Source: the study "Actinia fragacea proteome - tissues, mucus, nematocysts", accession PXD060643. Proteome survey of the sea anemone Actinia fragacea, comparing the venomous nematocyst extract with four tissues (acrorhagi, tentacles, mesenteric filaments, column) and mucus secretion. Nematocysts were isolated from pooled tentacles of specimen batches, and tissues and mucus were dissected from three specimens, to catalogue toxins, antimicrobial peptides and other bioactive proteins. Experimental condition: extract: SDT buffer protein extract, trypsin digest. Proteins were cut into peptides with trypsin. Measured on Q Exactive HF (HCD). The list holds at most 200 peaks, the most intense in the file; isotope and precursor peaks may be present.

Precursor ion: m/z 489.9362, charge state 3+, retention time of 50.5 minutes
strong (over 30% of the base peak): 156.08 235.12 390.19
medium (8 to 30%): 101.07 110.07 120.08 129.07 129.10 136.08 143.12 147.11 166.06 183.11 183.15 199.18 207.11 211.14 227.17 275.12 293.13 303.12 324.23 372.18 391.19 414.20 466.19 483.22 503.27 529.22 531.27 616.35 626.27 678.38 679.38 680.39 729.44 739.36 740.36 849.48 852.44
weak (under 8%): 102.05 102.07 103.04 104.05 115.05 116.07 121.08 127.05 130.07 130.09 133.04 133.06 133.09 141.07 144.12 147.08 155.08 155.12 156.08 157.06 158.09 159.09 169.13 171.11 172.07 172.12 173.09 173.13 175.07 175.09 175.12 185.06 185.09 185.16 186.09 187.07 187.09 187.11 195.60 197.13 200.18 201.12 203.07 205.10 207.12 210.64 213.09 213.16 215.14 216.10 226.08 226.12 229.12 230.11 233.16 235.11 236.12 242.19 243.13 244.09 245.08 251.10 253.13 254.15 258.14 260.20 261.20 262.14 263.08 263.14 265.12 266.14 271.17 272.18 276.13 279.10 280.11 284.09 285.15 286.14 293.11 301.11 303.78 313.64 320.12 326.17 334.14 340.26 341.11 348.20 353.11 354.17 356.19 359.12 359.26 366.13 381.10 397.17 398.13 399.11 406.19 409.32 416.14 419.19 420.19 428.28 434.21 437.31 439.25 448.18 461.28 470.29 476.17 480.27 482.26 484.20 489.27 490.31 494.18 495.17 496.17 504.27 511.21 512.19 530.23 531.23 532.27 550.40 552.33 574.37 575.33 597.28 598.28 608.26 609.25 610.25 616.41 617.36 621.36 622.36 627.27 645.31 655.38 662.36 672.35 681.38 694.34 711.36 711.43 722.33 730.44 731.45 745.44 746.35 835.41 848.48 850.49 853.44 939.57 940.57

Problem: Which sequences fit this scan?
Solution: IGNEDPILLIPHH
Confidence in the match: very strong
Other possibilities: none

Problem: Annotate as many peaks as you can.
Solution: 390.19 is y3+ | 156.08 is y1+ | 529.22 is b5+ | 739.36 is b7+ | 275.12 is y2-H2O+ | 626.27 is b6+ | 391.19 is y3+ isotope | 729.44 is y6+ | 503.27 is y4+ | 293.13 is y2+ | 110.07 is immonium H | 616.35 is y5+ | 143.12 is a2+ | 852.44 is b8+ | 740.36 is b7+ isotope | 372.18 is y3-H2O+ | 414.20 is b4+ | 324.23 is internal PIL | 511.21 is b5-H2O+ | 416.14 is internal GNED | 171.11 is b2+ | 627.27 is b6+ isotope | 730.44 is y6+ isotope | 437.31 is internal PILL | 722.33 is b7-NH3+ | 609.25 is b6-NH3+ | 530.23 is b5+ isotope | 617.36 is y5+ isotope | 359.12 is internal NED | 102.05 is immonium E | 512.19 is b5-NH3+ | 326.17 is internal DPI | 504.27 is y4+ isotope | 853.44 is b8+ isotope | 301.11 is internal GNE | 348.20 is internal IPH | 939.57 is y8+ | 835.41 is b8-NH3+ | 144.12 is a2+ isotope | 598.28 is a6+ | 439.25 is internal DPIL | 285.15 is b3+ | 461.28 is internal LIPH | 195.60 is y3++ | 711.36 is a7+ | 531.23 is b5+ 2nd isotope | 340.26 is internal ILL | 550.40 is internal PILLI | 610.25 is b6-NH3+ isotope | 341.11 is internal NED-H2O | 397.17 is b4-NH3+ | 172.12 is b2+ isotope | 276.13 is y2-H2O+ isotope | 470.29 is y8++ | 731.45 is y6+ 2nd isotope | 940.57 is y8+ isotope

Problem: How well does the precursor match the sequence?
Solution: Calculated m/z 489.9367 implies an error of -0.9 ppm.

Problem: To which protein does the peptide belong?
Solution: heme oxygenase (biliverdin-producing) (LOC116298139, A0A6P8I4I4, Actinia tenebrosa), residues 347 to 359.